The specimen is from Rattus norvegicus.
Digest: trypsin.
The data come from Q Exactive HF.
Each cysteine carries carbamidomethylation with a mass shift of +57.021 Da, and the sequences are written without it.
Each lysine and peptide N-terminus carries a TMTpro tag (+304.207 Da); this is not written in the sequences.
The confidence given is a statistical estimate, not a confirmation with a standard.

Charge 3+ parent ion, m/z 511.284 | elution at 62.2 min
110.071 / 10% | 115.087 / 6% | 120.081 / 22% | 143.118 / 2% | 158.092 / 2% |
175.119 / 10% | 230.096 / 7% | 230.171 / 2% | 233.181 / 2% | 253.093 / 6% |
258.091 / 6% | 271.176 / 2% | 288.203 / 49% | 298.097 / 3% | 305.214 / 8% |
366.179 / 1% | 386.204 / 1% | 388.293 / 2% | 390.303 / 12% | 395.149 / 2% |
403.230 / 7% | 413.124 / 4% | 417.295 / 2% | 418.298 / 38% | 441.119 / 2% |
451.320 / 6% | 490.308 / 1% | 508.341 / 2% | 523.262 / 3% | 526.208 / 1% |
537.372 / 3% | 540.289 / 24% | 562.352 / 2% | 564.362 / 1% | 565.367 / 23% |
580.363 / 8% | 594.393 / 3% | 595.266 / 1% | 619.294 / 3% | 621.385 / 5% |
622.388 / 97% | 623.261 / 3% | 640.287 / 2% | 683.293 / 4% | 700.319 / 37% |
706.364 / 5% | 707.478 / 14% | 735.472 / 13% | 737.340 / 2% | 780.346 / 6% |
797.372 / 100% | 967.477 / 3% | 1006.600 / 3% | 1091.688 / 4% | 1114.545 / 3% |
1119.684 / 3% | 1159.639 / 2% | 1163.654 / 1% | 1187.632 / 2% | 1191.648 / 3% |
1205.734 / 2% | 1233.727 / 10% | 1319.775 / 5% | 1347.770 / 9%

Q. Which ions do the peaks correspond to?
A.
| m/z | ion |
|---|---|
| 110.071 | H immonium |
| 120.081 | F immonium |
| 158.092 | y1-17 |
| 175.119 | y1 |
| 230.096 | int PC-28 |
| 253.093 | int HD |
| 258.091 | int PC |
| 271.176 | y2-17 |
| 288.203 | y2 |
| 298.097 | int CH |
| 305.214 | whole tag |
| 366.179 | int HDL |
| 386.204 | y3-17 |
| 390.303 | a1 |
| 395.149 | int PCH |
| 403.230 | y3 |
| 413.124 | int CHD |
| 418.298 | b1 |
| 523.262 | y4-17 |
| 526.208 | int CHDL |
| 537.372 | a2 |
| 540.289 | y4 |
| 565.367 | b2 |
| 594.393 | a3 |
| 622.388 | b3 |
| 623.261 | int PCHDL |
| 683.293 | y5-17 |
| 700.319 | y5 |
| 707.478 | a4 |
| 735.472 | b4 |
| 780.346 | y6-17 |
| 797.372 | y6 |
| 967.477 | y8 |
| 1114.545 | y9 |

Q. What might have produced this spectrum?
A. LFGIPCHDLR, probability 99%

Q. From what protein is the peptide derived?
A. Sphingosine-1-phosphate phosphatase 1 (Sgpp1, Q99P55), residues 383 to 392.

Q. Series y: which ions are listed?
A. y1, y2, y3, y4, y5, y6, y8 and y9.